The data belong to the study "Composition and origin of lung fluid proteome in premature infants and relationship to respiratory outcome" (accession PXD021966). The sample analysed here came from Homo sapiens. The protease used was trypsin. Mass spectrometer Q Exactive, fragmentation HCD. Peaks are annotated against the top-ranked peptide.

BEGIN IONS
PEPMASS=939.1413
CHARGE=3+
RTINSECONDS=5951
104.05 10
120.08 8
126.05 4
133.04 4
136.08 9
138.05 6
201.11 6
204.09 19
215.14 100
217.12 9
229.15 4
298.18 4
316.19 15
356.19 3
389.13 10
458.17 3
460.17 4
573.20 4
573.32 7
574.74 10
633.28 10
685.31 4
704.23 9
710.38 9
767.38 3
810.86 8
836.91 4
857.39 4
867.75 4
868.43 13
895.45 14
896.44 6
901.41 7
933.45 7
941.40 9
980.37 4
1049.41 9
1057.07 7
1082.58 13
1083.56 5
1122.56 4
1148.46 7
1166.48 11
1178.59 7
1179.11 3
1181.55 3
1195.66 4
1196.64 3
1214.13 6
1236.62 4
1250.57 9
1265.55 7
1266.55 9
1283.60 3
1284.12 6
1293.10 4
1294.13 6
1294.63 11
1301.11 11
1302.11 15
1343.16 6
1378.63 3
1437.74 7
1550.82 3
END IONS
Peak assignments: y2 at 215.14; y3 at 316.19; y5 at 573.32; y6 at 710.38; y9 at 1082.58; y10 at 1195.66; y12 at 1437.74; y13 at 1550.82; y20 2+ at 1178.59; y21 2+ at 1214.13; y22 2+ at 1294.13; b3 at 389.13; b4 at 460.17; b6 at 704.23; b8 at 980.37; b10 at 1166.48; b11 at 1265.55; b12 at 1378.63; b21 2+ at 1250.57; b22 2+ at 1301.11; y3-H2O at 298.18; b9-H2O at 1049.41; b10-H2O at 1148.46; a2 at 201.11; precursor-NH3 3+ at 933.45; int(PC(+57.02)AED) at 573.20; M immonium at 104.05; C(cam) immonium at 133.04; Y immonium at 136.08; b11 13C at 1266.55; y22 2+ 13C at 1294.63
Ranking: {"MPC(+57.02)AEDYLSVVLNQLC(+57.02)VLHEKTPV": 0.90}
PTMs: carbamidomethylation on C3 and carbamidomethylation on C16
Molecular formula: C123H199N31O38S3
Species: Homo sapiens
Precursor neutral mass: 2814.402 Da
Peptide ends: one end was not made by the enzyme
Order not shown by the fragments: M1-P2, E5-D6, Y7-L8, S9-V10, N13-Q14, C16-L18, E20-K21, P23-V24